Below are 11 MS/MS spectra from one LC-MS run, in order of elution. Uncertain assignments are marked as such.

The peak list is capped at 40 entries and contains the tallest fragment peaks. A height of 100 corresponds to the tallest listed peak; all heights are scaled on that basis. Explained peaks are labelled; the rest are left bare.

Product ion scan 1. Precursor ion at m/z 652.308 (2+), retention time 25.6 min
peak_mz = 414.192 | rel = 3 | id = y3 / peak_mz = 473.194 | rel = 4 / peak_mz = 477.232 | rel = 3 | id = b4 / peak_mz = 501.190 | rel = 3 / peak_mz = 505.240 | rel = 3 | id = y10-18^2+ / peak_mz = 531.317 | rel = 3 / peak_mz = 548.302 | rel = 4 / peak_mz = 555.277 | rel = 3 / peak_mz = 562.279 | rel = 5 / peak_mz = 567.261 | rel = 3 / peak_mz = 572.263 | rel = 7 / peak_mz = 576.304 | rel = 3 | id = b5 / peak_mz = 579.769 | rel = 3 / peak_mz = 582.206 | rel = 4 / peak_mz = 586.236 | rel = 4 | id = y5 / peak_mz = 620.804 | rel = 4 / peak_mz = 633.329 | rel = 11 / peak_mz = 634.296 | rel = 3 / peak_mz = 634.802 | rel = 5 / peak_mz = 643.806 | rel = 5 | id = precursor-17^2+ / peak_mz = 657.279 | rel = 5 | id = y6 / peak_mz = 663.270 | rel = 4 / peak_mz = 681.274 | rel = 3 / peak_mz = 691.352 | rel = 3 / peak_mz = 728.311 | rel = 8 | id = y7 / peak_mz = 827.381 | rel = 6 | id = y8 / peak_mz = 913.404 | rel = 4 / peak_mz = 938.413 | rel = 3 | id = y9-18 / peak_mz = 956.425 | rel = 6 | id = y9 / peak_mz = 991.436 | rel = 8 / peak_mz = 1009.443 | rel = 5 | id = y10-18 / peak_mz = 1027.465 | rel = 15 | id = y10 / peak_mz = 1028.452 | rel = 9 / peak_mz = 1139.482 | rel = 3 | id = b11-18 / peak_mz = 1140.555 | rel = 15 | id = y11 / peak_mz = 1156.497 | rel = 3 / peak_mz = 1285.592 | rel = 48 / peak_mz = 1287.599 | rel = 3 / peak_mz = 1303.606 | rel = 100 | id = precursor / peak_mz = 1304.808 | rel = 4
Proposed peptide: YLAEVAAGDDKK and an aluminium ion in place of three protons (+23.958 Da), position not fixed by the fragments
P(correct): 0.90

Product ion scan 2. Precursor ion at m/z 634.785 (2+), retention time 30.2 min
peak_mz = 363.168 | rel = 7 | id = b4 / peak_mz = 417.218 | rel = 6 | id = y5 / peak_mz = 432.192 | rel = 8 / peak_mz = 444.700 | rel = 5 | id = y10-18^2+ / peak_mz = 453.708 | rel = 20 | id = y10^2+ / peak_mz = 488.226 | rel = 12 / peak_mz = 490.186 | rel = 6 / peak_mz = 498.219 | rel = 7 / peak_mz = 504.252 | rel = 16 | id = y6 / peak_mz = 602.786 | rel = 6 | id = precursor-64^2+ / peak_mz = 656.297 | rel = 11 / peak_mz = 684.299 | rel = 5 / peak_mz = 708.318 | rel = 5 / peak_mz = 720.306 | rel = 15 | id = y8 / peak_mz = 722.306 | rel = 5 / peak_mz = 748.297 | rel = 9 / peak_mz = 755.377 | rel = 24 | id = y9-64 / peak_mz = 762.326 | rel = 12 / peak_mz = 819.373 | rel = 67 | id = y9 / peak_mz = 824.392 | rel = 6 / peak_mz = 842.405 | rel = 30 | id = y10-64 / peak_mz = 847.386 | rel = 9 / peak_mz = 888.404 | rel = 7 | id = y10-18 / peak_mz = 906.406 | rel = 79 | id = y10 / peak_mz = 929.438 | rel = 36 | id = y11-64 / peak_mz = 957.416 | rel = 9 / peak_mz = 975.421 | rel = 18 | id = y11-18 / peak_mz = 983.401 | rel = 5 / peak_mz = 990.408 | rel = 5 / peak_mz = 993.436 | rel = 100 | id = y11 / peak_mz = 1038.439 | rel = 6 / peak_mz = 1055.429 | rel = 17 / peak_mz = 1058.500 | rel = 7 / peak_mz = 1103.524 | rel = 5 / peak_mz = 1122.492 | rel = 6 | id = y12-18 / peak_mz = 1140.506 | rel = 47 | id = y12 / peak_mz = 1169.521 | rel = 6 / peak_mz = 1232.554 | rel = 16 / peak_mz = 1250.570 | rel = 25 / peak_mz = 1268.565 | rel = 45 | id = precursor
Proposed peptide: GAFSSVS(-18.01)M(+15.99)SGGAGR
P(correct): 0.90

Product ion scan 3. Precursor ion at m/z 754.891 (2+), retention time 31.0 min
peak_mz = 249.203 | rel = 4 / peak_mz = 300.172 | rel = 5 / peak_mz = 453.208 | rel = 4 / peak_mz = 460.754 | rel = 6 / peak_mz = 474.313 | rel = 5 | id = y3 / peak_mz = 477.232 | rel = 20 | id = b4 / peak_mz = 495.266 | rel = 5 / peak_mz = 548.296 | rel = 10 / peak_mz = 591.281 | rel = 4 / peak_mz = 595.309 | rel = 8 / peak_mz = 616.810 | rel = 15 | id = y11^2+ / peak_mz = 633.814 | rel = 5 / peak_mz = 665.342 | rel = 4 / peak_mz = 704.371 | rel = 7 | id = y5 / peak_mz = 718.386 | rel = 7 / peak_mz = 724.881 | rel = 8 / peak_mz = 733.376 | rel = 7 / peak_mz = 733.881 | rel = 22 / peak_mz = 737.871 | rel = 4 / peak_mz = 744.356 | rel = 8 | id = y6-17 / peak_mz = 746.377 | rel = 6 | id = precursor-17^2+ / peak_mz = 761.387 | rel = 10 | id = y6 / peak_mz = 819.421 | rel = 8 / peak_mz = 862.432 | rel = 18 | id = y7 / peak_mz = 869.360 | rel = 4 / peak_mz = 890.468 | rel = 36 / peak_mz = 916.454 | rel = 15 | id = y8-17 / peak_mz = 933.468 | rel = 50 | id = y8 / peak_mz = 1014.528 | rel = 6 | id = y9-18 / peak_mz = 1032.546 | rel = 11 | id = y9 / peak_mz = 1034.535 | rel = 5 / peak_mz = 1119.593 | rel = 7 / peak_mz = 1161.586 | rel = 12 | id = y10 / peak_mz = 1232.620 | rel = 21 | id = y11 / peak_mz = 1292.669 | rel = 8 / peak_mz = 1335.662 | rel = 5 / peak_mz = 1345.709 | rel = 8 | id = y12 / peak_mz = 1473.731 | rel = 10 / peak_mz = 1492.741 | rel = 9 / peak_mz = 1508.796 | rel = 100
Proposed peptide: YLAEVATGDDKK(+43.01)R
P(correct): 0.45
Other possibilities: YLAEVATGDDK(+43.01)KR, probability 0.45
The fragments leave the site open.

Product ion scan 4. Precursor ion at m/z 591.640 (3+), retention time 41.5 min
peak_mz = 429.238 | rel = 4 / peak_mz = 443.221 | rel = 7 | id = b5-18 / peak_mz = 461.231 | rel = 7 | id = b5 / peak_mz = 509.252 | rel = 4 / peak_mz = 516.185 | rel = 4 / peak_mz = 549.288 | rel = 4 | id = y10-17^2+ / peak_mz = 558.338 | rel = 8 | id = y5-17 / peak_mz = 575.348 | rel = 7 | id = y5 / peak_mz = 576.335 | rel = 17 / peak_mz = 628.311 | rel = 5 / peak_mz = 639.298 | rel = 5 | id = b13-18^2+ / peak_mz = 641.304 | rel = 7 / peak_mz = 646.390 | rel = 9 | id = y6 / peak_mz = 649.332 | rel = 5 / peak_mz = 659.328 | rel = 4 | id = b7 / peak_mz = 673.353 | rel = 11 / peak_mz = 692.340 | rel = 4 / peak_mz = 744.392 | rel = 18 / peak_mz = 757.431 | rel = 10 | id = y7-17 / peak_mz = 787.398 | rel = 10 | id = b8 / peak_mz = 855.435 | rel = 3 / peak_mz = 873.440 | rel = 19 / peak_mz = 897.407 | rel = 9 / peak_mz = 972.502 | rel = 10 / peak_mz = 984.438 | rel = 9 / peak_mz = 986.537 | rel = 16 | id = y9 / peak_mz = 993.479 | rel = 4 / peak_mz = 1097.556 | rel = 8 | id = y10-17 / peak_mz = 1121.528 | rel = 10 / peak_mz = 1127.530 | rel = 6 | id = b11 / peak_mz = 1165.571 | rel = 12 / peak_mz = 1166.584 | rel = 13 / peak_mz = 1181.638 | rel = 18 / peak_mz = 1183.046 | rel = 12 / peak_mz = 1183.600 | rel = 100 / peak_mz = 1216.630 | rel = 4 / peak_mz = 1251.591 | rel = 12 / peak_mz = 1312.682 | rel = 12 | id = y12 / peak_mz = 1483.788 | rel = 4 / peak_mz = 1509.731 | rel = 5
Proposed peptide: KSTGSPTQET(-18.01)QAPFIAK
P(correct): 0.30
Other possibilities: KSTGSPTQE(-18.01)TQAPFIAK, probability 0.10
The fragments leave the site open.

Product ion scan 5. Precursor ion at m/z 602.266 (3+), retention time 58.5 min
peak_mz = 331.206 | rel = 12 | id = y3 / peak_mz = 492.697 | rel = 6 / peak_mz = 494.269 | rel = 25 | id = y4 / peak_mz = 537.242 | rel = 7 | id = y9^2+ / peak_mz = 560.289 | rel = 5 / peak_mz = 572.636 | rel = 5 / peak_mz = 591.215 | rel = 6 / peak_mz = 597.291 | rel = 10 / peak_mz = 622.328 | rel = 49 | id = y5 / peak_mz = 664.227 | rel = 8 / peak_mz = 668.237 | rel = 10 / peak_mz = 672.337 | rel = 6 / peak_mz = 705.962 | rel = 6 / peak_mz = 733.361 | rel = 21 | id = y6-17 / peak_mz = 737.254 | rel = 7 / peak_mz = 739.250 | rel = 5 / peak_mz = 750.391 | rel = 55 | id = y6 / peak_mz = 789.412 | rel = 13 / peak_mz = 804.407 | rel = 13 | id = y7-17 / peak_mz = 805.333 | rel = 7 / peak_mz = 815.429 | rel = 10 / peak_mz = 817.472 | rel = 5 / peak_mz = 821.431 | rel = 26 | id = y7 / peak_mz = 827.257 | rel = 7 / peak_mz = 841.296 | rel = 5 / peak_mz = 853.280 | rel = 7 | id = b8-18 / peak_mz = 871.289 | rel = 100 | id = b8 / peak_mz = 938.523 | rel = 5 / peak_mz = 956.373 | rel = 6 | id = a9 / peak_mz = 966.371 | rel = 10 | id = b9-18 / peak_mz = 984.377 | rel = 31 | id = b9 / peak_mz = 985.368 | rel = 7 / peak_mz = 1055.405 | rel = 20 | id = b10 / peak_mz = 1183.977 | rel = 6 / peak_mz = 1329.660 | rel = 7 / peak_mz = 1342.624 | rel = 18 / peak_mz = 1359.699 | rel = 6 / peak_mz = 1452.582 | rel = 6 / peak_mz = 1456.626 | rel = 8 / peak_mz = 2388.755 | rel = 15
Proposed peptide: VDATEESDLAQQYGVR + an aluminium ion in place of three protons (+23.958 Da) (site open)
P(correct): 0.40

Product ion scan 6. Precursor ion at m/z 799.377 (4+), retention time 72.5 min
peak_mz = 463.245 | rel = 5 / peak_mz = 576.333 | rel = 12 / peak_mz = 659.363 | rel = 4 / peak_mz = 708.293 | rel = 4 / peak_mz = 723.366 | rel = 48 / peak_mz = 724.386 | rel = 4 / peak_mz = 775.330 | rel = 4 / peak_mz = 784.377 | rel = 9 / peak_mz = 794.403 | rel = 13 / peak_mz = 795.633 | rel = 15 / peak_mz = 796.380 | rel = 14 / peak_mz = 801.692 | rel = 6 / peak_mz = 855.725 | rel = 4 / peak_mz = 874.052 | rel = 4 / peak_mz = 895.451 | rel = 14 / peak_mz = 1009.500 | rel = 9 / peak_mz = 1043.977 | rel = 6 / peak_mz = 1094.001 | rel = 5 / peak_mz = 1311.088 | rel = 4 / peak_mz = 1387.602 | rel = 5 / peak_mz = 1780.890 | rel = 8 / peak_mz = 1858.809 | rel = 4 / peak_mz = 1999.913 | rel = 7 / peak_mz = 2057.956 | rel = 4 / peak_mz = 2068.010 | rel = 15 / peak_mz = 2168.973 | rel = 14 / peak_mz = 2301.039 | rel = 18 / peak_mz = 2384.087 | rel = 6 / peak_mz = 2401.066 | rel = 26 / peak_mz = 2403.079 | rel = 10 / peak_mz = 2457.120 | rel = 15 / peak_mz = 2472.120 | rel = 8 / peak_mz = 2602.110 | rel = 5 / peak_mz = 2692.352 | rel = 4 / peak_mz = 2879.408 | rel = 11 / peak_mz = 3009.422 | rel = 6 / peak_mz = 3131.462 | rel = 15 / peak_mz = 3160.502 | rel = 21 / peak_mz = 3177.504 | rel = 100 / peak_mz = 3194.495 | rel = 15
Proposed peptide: no peptide assigned

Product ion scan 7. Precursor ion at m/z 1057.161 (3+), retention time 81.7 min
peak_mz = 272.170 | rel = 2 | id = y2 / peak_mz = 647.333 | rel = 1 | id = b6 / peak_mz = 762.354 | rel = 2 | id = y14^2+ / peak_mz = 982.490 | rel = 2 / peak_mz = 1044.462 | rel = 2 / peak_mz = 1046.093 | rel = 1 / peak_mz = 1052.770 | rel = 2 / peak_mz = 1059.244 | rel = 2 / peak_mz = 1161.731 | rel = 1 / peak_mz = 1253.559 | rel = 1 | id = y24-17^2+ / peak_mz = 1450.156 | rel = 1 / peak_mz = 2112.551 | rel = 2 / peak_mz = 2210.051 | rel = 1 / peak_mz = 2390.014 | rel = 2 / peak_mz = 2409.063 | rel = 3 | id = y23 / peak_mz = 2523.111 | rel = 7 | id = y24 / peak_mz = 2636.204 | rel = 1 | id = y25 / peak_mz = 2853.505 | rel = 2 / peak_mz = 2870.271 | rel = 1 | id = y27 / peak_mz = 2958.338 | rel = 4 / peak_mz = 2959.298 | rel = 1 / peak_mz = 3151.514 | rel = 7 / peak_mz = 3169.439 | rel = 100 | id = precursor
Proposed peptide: VLSAM(+31.99)INSNDDNGVLAGNWSGTYTGGRDPR
P(correct): 0.35

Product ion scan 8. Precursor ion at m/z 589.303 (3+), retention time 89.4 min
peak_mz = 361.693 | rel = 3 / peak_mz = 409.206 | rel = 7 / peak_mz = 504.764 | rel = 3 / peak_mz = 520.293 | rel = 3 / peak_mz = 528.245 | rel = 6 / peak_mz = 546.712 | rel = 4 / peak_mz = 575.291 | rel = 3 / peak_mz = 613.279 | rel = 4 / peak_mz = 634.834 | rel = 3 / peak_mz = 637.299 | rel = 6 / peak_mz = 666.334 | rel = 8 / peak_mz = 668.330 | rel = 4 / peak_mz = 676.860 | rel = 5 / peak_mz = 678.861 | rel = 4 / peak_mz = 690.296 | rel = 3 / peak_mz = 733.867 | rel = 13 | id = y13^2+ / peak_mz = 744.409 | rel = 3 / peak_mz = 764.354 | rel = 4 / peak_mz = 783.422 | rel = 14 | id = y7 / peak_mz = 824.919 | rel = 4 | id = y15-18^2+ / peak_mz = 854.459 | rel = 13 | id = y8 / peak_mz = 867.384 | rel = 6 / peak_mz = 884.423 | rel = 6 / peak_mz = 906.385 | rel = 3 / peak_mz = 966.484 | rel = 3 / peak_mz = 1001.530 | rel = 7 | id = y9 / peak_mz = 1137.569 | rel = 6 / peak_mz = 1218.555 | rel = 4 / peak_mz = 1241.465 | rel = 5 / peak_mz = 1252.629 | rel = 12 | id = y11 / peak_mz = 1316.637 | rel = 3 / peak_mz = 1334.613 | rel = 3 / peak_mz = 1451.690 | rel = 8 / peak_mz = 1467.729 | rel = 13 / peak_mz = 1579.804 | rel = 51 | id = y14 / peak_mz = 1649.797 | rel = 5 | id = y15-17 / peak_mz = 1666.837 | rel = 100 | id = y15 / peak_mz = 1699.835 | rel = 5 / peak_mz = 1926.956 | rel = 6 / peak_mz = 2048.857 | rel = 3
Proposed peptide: VSLDVNHFAPDELT(-18.01)VK
P(correct): 0.15
Other possibilities: VSLDVNHFAPD(-18.01)ELTVK, probability 0.15; VSLDVNHFAPDE(-18.01)LTVK, probability 0.10
The fragments leave the site open.

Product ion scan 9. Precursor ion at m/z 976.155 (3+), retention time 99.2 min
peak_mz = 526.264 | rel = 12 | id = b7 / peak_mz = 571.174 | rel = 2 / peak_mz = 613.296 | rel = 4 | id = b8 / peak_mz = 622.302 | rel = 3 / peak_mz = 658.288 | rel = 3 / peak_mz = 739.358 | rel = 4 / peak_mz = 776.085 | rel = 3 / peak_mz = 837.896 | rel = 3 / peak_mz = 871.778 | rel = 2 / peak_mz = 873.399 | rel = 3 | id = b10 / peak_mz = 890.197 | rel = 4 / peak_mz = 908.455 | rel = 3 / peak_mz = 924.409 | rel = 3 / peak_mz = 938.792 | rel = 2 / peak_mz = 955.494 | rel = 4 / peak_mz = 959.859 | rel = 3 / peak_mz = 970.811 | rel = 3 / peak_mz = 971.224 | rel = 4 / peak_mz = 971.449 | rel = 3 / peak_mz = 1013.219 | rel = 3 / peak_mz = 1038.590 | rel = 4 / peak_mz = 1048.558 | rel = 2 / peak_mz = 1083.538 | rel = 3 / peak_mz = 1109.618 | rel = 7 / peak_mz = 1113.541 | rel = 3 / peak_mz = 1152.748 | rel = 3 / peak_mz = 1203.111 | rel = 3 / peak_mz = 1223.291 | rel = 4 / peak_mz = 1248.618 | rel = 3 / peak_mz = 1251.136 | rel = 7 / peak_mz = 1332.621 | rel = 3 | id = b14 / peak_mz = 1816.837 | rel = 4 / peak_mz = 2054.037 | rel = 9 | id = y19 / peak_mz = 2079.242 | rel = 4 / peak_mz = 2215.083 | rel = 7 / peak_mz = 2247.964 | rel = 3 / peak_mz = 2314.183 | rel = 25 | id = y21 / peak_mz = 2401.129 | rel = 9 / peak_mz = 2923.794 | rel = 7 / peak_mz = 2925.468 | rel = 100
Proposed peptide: GGPGSAVSPYPTFNPSSDVAALHK(+27.99)AIMVK
P(correct): 0.20
Other possibilities: GGPGSAVSPYPTFNPSSDVAALHKAIMVK(+27.99), probability 0.10
The fragments leave the site open.

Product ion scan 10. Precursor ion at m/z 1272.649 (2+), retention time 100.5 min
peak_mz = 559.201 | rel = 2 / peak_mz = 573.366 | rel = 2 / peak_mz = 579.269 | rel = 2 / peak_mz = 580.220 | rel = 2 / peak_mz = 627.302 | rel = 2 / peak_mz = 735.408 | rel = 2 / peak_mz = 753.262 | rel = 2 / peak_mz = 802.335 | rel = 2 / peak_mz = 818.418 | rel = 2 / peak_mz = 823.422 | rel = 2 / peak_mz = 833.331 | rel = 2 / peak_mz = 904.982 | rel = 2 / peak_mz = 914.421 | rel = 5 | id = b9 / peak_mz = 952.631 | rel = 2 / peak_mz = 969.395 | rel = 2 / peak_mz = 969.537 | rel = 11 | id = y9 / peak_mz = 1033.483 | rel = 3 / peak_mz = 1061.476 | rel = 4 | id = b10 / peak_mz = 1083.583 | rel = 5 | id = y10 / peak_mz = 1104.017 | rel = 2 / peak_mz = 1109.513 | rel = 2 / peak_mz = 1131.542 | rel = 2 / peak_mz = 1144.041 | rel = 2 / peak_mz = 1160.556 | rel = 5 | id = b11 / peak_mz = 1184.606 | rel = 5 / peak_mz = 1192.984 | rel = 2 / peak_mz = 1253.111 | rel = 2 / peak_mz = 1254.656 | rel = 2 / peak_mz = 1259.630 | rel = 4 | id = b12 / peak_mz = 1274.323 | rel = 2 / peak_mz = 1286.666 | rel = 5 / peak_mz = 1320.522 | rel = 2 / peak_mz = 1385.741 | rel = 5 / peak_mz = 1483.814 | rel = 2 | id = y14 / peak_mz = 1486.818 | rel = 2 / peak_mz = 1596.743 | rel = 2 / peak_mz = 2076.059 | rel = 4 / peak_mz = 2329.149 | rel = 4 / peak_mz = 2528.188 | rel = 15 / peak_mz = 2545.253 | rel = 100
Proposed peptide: TILNDDGGQFVVTTNPVNNDGILK
P(correct): 0.90

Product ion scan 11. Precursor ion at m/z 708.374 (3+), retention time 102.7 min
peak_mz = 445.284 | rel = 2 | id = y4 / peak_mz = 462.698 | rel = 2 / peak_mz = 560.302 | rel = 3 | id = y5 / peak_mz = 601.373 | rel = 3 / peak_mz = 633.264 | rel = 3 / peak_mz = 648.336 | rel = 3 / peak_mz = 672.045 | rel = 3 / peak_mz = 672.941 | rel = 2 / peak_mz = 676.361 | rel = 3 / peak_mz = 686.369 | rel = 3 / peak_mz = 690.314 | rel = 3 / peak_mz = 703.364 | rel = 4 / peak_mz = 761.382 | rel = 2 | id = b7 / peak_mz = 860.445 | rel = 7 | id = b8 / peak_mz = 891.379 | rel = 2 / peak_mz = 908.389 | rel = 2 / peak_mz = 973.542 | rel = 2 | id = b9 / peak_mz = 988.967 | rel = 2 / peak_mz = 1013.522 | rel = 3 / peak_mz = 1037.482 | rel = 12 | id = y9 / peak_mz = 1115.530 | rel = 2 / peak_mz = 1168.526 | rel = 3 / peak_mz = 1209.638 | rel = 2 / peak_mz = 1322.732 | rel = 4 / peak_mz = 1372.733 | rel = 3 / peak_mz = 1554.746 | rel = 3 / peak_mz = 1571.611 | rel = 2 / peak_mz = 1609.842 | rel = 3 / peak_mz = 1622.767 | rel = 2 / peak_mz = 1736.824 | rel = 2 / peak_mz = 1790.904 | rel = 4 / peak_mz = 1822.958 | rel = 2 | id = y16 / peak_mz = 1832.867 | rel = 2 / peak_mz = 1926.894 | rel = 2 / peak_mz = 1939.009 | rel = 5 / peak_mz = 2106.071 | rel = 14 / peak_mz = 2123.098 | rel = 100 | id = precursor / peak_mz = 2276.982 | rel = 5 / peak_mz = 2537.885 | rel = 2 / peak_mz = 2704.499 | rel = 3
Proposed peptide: GKDLSM(+15.99)IVLLPNEIDGLQK plus an aluminium ion in place of three protons (+23.958 Da), site not determined
P(correct): 0.40

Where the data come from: The analysed material came from Homo sapiens. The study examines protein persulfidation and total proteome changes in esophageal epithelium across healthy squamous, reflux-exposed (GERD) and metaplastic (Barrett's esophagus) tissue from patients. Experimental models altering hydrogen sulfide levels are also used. Conditions of this sample: material: esophageal biopsy. The peptides come from proteins digested with trypsin. The instrument in this experiment was timsTOF Pro 2.